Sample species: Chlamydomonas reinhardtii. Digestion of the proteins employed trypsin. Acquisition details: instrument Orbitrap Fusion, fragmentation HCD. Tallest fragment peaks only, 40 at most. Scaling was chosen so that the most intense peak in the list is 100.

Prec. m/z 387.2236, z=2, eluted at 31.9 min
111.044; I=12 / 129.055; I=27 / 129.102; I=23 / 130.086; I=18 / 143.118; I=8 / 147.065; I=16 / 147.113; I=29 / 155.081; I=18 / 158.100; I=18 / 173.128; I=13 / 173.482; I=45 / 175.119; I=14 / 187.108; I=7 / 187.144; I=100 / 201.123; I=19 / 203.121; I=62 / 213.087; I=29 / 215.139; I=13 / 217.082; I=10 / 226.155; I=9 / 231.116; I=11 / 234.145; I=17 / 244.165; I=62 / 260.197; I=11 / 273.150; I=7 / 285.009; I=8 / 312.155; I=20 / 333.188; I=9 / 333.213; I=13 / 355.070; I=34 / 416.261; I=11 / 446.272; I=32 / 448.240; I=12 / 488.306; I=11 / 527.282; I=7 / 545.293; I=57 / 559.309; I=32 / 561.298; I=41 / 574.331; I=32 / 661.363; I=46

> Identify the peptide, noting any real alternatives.
TLSEVPK (fairly confident, 85%)

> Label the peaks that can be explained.
  147.113 y1
  244.165 y2
  559.309 y5
  215.139 b2
  129.102 y1-18
  130.086 y1-17
  226.155 y2-18
  187.144 a2